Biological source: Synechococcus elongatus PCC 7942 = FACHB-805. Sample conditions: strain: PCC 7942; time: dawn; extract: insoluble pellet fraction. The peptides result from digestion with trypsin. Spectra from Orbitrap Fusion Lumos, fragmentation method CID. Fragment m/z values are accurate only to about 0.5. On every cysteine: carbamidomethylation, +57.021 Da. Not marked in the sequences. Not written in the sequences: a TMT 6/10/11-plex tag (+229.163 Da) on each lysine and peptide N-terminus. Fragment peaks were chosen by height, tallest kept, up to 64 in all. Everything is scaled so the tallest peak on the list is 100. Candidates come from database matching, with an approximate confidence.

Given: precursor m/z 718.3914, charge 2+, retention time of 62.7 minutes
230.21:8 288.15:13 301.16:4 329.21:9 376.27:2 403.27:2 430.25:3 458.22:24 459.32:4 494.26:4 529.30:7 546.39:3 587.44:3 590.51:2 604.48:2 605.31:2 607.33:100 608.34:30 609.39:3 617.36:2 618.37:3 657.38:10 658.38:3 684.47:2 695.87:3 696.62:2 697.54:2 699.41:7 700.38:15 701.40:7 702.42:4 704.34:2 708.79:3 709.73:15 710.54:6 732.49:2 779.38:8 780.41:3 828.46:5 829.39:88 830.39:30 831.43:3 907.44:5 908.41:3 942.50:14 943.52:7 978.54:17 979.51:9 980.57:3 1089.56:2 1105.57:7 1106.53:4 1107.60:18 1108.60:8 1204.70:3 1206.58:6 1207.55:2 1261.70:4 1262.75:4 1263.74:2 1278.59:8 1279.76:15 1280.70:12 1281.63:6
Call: VEAQGDIYVGR 99%
Mods: only the fixed ones
Formula: C60[13C]4H103N16[15N]O20
Intensity explained: 71%
Backbone bonds with an ion: 9 of 10
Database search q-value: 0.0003
From protein: Methionine--tRNA ligase (metG, Q31P47)
Position in protein: 111-121
Taxon: Synechococcus elongatus
Order taken from the database: G5-D6
Explained peaks:
ion	m/z
y4	494.26
y5	607.33
y7	779.38
y8	907.44
y9	978.54
y10	1107.60
b1	329.21
b2	458.22
b3	529.30
b4	657.38
b6	829.39
b7	942.50
b8	1105.57
b9	1204.70
b10	1261.70
y6-H2O	704.34
y10-H2O	1089.56
a1	301.16
a2	430.25
b2 M+1	459.32
y5 M+1	608.34
b4 M+1	658.38
y7 M+1	780.41
b6 M+1	830.39
y8 M+1	908.41
b7 M+1	943.52
y9 M+1	979.51
b8 M+1	1106.53
y10 M+1	1108.60
b10 M+1	1262.75